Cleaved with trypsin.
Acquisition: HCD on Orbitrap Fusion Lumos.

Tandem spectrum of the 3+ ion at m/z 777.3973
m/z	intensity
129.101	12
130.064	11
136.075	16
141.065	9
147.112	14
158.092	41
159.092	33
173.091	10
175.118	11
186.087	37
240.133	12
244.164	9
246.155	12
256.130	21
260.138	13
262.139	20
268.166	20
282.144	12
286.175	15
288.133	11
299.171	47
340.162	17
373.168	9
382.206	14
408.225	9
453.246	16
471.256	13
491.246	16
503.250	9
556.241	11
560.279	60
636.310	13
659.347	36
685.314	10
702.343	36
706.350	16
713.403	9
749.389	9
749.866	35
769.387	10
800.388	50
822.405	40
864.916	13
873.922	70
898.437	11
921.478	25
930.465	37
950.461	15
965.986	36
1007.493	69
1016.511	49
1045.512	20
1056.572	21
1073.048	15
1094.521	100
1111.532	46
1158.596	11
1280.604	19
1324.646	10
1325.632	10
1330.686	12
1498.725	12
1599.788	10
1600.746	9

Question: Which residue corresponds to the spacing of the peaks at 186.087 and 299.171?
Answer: The separation is 113.084, consistent with leucine or isoleucine (L/I) at residue mass 113.084.

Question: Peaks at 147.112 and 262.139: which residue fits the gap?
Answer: Peak-to-peak difference 115.027; matches aspartate (D), residue mass 115.027.

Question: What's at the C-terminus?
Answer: Residue: lysine (K).

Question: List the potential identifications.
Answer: NALTALFTSSGRPPSQPNTQDK
Probability: 0.99
Competing matches: nothing close

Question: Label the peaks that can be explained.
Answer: 129.101 = y1-H2O; 147.112 = y1; 158.092 = a2; 173.091 = int. TA; 186.087 = b2; 262.139 = y2; 268.166 = int. ALT-H2O; 282.144 = b3-NH3; 286.175 = int. ALT; 299.171 = b3; 340.162 = int. QPN; 373.168 = y3-NH3; 382.206 = b4-H2O; 453.246 = b5-H2O; 471.256 = b5; 491.246 = y4; 685.314 = y6-NH3; 702.343 = y6; 706.350 = y13++; 713.403 = b7-H2O; 749.866 = y14++; 800.388 = y15++; 864.916 = y16-H2O++; 873.922 = y16++; 930.465 = y17++; 965.986 = y18++; 1007.493 = y19-H2O++; 1016.511 = y19++; 1073.048 = y20++; 1094.521 = y10-NH3; 1111.532 = y10; 1498.725 = y14

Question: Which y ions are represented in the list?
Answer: y1, y2, y4, y6, y10, y13, y14, y15, y16, y17, y18, y19 and y20.